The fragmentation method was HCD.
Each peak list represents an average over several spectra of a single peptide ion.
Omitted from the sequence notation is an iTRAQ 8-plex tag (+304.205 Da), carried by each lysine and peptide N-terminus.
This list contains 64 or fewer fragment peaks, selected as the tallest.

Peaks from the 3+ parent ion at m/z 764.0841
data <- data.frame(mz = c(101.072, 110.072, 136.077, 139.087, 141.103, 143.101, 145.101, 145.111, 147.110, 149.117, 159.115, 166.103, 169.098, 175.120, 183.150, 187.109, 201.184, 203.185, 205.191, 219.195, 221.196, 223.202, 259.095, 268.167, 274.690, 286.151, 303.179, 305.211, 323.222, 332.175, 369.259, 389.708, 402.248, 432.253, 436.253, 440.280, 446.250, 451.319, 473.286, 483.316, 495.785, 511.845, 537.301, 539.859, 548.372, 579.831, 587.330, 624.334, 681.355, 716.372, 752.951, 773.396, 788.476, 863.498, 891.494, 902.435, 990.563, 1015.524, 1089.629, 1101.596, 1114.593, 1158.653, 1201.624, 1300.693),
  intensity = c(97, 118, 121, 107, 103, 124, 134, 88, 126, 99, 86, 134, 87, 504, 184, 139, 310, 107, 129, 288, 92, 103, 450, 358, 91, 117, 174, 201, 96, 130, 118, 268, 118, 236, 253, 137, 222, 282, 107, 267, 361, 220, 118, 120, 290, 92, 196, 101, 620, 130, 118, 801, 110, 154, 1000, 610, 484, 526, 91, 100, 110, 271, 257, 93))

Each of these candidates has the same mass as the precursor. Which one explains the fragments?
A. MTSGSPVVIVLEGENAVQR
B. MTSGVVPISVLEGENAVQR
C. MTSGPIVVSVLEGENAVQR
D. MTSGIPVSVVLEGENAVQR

Candidate C, MTSGPIVVSVLEGENAVQR. Matching the b and y ions to the spectrum gives 14 for A, 16 for B, 19 for C and 17 for D.

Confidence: 99%
Fragment assignments: 101.07 [imm. Q], 159.12 [int VS-CO], 169.10 [int VS-H2O], 175.12 [y1+], 187.11 [int VS], 268.17 [int GPI], 286.15 [y2-NH3+], 303.18 [y2+], 305.21 [tag ion], 402.25 [y3+], 436.25 [b1+], 473.29 [y4+], 537.30 [b2+], 587.33 [y5+], 624.33 [b3+], 681.36 [b4+], 716.37 [y6+], 773.40 [y7+], 863.50 [a6+], 891.49 [b6+], 902.44 [y8+], 990.56 [b7+], 1015.52 [y9+], 1089.63 [b8+], 1114.59 [y10+], 1158.65 [b9-H2O+], 1201.62 [y11+], 1300.69 [y12+]